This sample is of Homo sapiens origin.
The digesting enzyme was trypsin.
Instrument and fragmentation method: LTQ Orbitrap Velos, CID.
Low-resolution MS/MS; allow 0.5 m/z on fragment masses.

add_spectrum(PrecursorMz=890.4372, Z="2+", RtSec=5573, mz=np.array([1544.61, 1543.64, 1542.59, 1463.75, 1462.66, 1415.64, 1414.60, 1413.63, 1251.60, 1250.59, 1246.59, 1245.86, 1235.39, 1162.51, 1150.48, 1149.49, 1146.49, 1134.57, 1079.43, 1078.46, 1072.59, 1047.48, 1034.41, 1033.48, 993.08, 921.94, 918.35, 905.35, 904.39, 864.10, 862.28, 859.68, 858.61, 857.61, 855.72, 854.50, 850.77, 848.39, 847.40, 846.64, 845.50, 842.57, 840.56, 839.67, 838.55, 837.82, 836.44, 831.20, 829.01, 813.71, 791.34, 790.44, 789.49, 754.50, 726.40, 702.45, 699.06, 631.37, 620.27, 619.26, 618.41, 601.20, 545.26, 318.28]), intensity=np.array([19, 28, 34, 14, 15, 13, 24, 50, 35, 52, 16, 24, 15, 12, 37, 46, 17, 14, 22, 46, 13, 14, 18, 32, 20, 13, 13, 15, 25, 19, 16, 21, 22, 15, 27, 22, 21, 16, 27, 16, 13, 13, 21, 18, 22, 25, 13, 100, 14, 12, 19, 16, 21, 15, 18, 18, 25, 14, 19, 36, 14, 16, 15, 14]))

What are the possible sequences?
TK[+8.0142]EYTAC[+57.0215]ELMNIYK[+8.0142]
Probability correct: 99%

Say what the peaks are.
y10 1250.59
y11 1413.63
y8 1078.46
y9 1149.49
y9 isotope 1150.48
y10 isotope 1251.60
y12 1542.59
y12 isotope 1543.64
y11 isotope 1414.60
y8 isotope 1079.43
y6 789.49
b6 702.45
b7 862.28
y4 545.26
b12 1462.66
b10 1235.39
b10++ 618.41
b12 isotope 1463.75
y2 318.28
b5 631.37
y7 918.35

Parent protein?
Phenylalanine--tRNA ligase beta subunit (FARSB, Q9NSD9), residues 189 to 202.

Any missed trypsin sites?
None present.

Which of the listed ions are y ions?
y2, y4, y6, y7, y8, y9, y10, y11 and y12.

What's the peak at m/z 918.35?
It is y7 at m/z 918.35: the last 7 residues (ELMNIYK), charge 1+.